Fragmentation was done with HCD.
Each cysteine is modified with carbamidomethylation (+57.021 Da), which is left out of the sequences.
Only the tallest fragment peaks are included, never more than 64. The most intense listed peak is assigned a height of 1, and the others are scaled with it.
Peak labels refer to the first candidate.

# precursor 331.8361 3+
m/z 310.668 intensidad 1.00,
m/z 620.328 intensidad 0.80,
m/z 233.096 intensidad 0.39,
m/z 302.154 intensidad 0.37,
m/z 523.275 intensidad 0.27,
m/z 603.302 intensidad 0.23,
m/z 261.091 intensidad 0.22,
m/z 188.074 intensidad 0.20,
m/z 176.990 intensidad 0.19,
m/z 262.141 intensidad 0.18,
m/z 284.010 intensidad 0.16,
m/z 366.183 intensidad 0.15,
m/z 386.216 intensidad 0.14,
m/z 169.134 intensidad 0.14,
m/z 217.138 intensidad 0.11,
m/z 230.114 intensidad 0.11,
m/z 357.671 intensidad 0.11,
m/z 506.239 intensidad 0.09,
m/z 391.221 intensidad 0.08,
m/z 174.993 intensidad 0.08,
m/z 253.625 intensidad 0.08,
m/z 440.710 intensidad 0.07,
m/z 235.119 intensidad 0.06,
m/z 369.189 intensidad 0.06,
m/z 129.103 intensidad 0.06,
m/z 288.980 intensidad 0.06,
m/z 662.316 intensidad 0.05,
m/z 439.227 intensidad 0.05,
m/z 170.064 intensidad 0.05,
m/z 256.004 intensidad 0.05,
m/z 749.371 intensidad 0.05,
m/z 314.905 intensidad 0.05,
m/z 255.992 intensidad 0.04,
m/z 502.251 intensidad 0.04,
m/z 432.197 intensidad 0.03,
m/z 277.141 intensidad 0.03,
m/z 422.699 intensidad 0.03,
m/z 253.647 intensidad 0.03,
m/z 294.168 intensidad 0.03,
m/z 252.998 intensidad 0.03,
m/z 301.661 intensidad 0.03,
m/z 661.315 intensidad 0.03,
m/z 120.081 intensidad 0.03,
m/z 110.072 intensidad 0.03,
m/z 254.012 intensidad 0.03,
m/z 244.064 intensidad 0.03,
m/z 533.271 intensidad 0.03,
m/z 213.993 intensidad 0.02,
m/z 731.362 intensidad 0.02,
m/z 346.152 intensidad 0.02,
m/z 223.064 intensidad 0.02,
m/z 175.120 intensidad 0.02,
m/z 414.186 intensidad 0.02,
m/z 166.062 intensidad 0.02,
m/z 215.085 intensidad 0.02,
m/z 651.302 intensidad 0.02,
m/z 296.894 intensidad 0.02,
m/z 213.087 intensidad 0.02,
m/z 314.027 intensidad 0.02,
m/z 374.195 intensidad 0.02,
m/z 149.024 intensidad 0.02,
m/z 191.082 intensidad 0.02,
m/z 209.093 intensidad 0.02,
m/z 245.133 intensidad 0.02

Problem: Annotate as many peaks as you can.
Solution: {"230.114": "y2 +PN", "386.216": "y3 +R", "523.275": "y4 +H", "262.141": "y4 2+", "620.328": "y5 +P", "310.668": "y5 2+", "749.371": "y6 +E", "440.710": "y7 2+ +M", "245.133": "b2 +IM", "213.087": "y2-NH3", "369.189": "y3-NH3", "253.625": "y4-NH3 2+", "603.302": "y5-NH3", "302.154": "y5-NH3 2+", "731.362": "y6-H2O", "366.183": "y6-H2O 2+", "432.197": "y7-NH3 2+", "217.138": "a2", "233.096": "internal ME-CO", "235.119": "internal PH", "261.091": "internal ME", "294.168": "internal HR", "391.221": "internal PHR", "110.072": "immonium H"}

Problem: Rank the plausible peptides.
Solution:
* IMEPHRPN | 0.99

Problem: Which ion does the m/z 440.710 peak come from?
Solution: The ion y7 2+ accounts for m/z 440.710: the last 7 residues (MEPHRPN), charge 2+.

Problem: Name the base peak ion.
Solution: The annotation at m/z 310.668 is y5 2+, which stands for the last 5 residues (PHRPN), charge 2+.

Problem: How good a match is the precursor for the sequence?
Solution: Error in ppm: +0.3 (calculated m/z 331.8360).